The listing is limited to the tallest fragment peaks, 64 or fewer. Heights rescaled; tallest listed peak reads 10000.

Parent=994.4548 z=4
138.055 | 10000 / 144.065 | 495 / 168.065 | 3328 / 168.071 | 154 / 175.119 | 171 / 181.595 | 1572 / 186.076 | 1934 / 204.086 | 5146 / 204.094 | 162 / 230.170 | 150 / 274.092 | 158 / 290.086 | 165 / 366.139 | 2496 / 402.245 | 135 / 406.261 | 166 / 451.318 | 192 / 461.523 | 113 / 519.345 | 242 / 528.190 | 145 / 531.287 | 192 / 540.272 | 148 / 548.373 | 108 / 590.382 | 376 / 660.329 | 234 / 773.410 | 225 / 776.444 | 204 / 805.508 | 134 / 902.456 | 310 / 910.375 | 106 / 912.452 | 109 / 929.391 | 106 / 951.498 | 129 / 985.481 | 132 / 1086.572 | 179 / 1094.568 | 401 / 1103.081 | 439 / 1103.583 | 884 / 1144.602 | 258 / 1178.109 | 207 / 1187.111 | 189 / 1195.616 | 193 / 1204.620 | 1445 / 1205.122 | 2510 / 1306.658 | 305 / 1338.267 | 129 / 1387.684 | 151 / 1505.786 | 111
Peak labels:
138.06 HexNAc fragment
204.09 HexNAc
168.07 HexNAc-2H2O
1205.12 Y1^2 iso1
366.14 HexHexNAc
186.08 HexNAc-H2O
1204.62 Y1^2
1103.58 Y0^2 iso1
144.07 HexNAc fragment
1103.08 Y0^2
590.38 b3
902.46 y7
519.35 b2
660.33 y5
773.41 y6
776.44 b5
531.29 y4
1086.57 y9
175.12 y1
406.26 b1
528.19 Hex2HexNAc
402.25 y3
Candidate peptides: {"[+304.2071]-TLAGENQTALEIEELNR plus an N-glycan near 1769 Da; its composition is open, taking the precursor as the M+1 isotope peak": 0.90}
Neutral mass: 3973.790 Da

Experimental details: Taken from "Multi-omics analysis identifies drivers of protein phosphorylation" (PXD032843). The specimen is from Mus musculus. Experimental condition: strain: Collaborative Cross strains (mixed in multiplex); material: heart; treatment: fasted 6 hours; extract: Fe-NTA phosphopeptide enrichment; multiplexed samples: male and female mice of 58 Collaborative Cross strains plus pooled reference. Proteolytic enzyme: trypsin. Fragmented by HCD.